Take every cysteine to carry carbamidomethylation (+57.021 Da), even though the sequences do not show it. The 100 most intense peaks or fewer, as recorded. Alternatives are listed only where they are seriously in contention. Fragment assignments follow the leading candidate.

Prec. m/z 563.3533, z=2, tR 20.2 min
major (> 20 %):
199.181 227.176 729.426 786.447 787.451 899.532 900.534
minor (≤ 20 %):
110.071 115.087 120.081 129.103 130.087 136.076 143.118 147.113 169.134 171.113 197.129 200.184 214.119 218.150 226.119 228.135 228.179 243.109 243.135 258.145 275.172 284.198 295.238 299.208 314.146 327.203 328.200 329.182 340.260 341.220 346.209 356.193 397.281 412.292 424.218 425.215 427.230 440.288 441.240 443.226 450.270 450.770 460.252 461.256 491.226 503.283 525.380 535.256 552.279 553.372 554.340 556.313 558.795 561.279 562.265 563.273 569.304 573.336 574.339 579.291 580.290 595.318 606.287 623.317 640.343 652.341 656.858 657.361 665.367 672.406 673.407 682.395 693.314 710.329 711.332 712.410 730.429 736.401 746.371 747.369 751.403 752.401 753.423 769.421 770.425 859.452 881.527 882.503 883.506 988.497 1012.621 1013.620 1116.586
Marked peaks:
129.10  y1-H2O
130.09  y1-NH3
143.12  internal-IG-CO
147.11  y1
171.11  internal-IG
199.18  a2
200.18  a2 M+1
214.12  internal-GGV
218.15  y2
227.18  b2
228.14  internal-IN
228.18  b2 M+1
243.11  internal-NQ
284.20  internal-LIG
314.15  internal-NQA
327.20  internal-VIN
328.20  y3-H2O
329.18  y3-NH3
340.26  b3
341.22  internal-LIGG
346.21  y3
356.19  internal-INQ
397.28  b4
427.23  internal-INQA
443.23  y4-NH3
450.27  y9^2+
450.77  y9^2+ M+1
460.25  y4
461.26  y4 M+1
525.38  a6
553.37  b6
556.31  y5-NH3
573.34  y5
574.34  y5 M+1
672.41  y6
673.41  y6 M+1
729.43  y7
730.43  y7 M+1
769.42  y8-NH3
770.43  y8-NH3 M+1
786.45  y8
787.45  y8 M+1
882.50  y9-NH3
883.51  y9-NH3 M+1
899.53  y9
900.53  y9 M+1
1012.62  y10
1013.62  y10 M+1
Candidate peptides:
1. ILIGGVINQAK | confident, 99%
Chemical formula: C51H92N14O14
Calculated monoisotopic mass: 1124.6917 Da
Precursor mass error: +0.3 ppm
Explained intensity: 88%
Cleavages seen: 10 of 10
Source protein: Transcriptional regulator, ROK family (VC_2007, Q9KQJ1)
Protein's organism: Vibrio cholerae
Stretches of unproven order: none

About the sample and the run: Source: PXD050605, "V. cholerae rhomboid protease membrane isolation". Sample from Vibrio cholerae O1 biovar El Tor str. N16961. Sample conditions: strain: N16961; material: membrane fraction; fraction: gel band 10. Protease for the digest: trypsin. The peptides were measured on Orbitrap Fusion Lumos.